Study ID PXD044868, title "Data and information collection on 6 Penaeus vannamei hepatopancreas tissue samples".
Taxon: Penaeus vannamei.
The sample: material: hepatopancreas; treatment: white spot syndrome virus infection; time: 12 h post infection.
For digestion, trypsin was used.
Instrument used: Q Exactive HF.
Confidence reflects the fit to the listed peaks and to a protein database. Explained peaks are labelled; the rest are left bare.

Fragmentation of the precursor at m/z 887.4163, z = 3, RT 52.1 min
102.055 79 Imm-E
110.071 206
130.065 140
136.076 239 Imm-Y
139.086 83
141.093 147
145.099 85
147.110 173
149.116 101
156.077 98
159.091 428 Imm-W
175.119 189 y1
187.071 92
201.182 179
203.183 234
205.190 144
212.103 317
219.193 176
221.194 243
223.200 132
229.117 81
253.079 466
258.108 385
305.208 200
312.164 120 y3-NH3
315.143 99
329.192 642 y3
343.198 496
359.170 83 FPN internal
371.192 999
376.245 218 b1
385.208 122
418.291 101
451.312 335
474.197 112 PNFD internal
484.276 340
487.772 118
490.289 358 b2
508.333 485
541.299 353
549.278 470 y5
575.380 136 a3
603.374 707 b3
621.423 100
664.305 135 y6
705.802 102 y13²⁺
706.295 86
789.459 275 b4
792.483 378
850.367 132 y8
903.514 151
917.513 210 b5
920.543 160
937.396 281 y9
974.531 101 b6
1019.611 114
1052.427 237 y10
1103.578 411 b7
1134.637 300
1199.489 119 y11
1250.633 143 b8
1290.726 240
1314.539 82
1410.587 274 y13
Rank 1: (itraq8)-ANIWQGEFPNFDSGEDGYPGR
ID confidence: very strong
Backbone bonds with an ion: 16 of 20 | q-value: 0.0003 | Species: Penaeus vannamei | Observed mass: 2659.227 Da | Order taken from the database: P9-N10, G14-E15, G17-Y18, P19-G20